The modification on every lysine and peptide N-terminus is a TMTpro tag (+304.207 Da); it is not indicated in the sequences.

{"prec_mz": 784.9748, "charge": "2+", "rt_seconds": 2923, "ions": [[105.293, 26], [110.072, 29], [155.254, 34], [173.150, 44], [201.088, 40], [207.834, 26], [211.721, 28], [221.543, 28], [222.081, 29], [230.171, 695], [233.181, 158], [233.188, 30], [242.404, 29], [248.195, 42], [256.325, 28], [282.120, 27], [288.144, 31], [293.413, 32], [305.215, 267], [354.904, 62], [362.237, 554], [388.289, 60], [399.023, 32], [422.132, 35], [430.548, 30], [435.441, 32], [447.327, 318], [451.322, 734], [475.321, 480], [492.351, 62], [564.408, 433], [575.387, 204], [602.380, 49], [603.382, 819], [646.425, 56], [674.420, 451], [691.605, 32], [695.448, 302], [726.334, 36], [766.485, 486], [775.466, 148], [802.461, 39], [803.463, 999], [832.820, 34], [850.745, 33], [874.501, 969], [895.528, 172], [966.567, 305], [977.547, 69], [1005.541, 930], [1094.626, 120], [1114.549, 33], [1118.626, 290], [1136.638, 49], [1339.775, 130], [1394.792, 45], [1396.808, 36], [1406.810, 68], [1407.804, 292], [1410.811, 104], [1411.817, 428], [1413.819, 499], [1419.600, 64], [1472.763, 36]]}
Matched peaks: int. AE = 201.09, whole tag = 305.22, b1+ = 362.24, a2+ = 447.33, y1+ = 451.32, b2+ = 475.32, y2+ = 564.41, a3+ = 575.39, b3+ = 603.38, a4+ = 646.43, b4+ = 674.42, y3+ = 695.45, y4+ = 766.49, a5+ = 775.47, b5+ = 803.46, b6+ = 874.50, y5+ = 895.53, y6+ = 966.57, a7+ = 977.55, b7+ = 1005.54, y7+ = 1094.63, b8+ = 1118.63
Peptide matches: {"GLQAEAMLK": "99%"}
Molecular formula: C57[13C]14H123N13[15N]4O19S
Calculated monoisotopic mass: 1567.9253 Da
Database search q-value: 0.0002
From protein: Guanylate-binding protein 2 (Gbp2, Q9Z0E6)
Neutral mass: 1567.935 Da
Residues whose order the peaks leave open: none

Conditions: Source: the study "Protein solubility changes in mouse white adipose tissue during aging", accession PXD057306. The sample is from Mus musculus. Proteins were subjected to digestion with trypsin. Spectra from Q Exactive HF, fragmentation method HCD.